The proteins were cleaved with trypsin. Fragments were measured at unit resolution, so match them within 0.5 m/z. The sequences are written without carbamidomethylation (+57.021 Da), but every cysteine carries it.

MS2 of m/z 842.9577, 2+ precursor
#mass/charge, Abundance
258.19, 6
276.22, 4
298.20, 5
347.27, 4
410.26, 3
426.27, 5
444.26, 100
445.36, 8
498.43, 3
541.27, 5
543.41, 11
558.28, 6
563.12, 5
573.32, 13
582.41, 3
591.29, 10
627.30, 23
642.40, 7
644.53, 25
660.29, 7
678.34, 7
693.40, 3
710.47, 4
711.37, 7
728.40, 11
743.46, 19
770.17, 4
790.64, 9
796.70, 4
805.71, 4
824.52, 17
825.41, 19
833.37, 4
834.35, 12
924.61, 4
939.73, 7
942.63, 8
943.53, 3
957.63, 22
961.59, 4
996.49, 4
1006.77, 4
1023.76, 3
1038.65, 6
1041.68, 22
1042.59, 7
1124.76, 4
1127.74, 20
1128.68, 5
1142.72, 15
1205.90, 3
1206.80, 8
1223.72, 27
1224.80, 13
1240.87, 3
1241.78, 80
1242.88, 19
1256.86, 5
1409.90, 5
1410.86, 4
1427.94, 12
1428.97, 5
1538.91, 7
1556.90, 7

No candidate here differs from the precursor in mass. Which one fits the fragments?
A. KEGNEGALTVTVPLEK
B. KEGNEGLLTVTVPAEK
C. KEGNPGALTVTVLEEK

Answer: B
Matched b and y ions by option: 11 for A, 21 for B and 8 for C.

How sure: almost certain, 99%
Peak identities:
444.26	y4
1241.78	b12
1223.72	b12-18
644.53	y6
957.63	y9
1041.68	b10
1127.74	y11
743.46	y7
1242.88	b12 M+1
824.52	b8-17
1142.72	b11
1224.80	b12-18 M+1
1427.94	y14
834.35	prec-18(2+)
728.40	b7
543.41	y5
445.36	y4 M+1
942.63	b9
939.73	y9-18
1556.90	y15
711.37	b7-17
1042.59	b10 M+1
558.28	b5
298.20	b3-17
1128.68	y11 M+1
1256.86	y12
541.27	b5-17
426.27	y4-18
1428.97	y14 M+1
1124.76	b11-18
276.22	y2
710.47	b7-18
924.61	b9-18
347.27	y3
943.53	b9 M+1
1023.76	b10-18